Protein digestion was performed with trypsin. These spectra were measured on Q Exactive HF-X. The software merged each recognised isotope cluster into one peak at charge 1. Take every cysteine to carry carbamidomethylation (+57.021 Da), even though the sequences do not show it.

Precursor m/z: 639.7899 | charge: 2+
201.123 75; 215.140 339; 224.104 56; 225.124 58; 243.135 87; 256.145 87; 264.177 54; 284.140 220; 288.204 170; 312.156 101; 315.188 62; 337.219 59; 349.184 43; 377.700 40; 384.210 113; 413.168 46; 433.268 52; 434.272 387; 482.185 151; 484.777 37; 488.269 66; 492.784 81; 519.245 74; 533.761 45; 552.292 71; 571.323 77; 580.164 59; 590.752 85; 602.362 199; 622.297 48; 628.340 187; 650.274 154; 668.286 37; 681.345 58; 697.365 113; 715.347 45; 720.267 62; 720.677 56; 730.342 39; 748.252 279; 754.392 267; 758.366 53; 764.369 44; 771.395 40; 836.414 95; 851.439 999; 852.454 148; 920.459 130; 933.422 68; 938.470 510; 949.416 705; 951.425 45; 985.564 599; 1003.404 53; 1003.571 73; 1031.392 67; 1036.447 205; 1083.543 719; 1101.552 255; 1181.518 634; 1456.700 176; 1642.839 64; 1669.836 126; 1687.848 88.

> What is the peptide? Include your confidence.
EISPGS[+79.9663]GPGEIR (0.99)

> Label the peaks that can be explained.
y(2) 288.204 | y(5) 571.323 | y(6) 628.340 | y(9) 949.416 | y(10) 1036.447 | b(2) 243.135 | y(7)-98 697.365 | y(7)-98^2+ 349.184 | y(8)-98 754.392 | y(8)-98^2+ 377.700 | y(9)-98 851.439 | y(10)-98 938.470 | b(2)-18 225.124 | b(3)-18 312.156 | b(9)-98 764.369 | a(2) 215.140

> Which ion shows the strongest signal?
The peak at m/z 851.439 is the ion y(9)-98, which here means the last 9 residues (PGSGPGEIR), charge 1+ after loss of phosphoric acid.

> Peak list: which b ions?
b2.

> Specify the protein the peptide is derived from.
Band 4.1-like protein 2 (EPB41L2, O43491), residues 713 to 724.

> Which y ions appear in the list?
y2, y5, y6, y9 and y10.